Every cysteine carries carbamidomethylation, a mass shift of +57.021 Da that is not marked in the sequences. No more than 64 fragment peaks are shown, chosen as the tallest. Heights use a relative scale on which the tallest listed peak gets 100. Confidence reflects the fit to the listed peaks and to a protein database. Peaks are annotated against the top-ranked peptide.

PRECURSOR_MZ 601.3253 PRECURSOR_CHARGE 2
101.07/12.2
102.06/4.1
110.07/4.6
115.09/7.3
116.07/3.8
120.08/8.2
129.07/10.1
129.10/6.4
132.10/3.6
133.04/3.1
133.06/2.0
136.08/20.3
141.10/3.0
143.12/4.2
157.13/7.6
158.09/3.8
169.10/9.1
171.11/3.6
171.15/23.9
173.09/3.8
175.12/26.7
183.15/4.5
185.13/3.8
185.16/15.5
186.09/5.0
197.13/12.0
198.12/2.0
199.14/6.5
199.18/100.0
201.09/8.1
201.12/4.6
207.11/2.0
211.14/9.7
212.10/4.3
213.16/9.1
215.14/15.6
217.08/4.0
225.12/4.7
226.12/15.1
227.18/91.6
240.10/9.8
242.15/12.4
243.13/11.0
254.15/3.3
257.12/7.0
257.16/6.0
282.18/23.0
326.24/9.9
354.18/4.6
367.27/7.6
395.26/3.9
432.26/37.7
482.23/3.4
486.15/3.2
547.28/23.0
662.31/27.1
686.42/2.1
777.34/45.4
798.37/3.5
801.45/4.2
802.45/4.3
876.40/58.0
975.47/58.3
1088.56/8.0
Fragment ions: {"143.12": "internal AV-CO", "158.09": "y1-NH3+", "171.11": "internal AV", "171.15": "internal VV-CO", "175.12": "y1+", "185.16": "internal LV-CO", "199.14": "internal VV", "199.18": "a2+", "213.16": "internal LV", "227.18": "b2+", "257.16": "y2-NH3+", "326.24": "b3+", "432.26": "y4+", "547.28": "y5+", "662.31": "y6+", "777.34": "y7+", "876.40": "y8+", "975.47": "y9+", "1088.56": "y10+"}
Peptide call: ILVVDDDSAVR, almost certain
Modified residues: none
Chemical formula: C51H88N14O19
Monoisotopic mass: 1200.6350 Da
Error: +0.9 ppm
Bonds covered: 8 of 10
Source protein: Two component transcriptional regulator, winged helix family (Synpcc7942_0556, Q31QT1)
Residues: 6-16
Taxon: Synechococcus elongatus
Neutral mass: 1200.636 Da
Stretches of unproven order: S8-V10

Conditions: The sample originates from Synechococcus elongatus PCC 7942 = FACHB-805. Experimental condition: strain: PCC 7942; material: isolated thylakoid membranes; genotype: wild type; medium: BG11; treatment: growth light (40 µmol photons m-2 s-1); time: 14 days. Digest: trypsin. For these measurements the instrument was Q Exactive.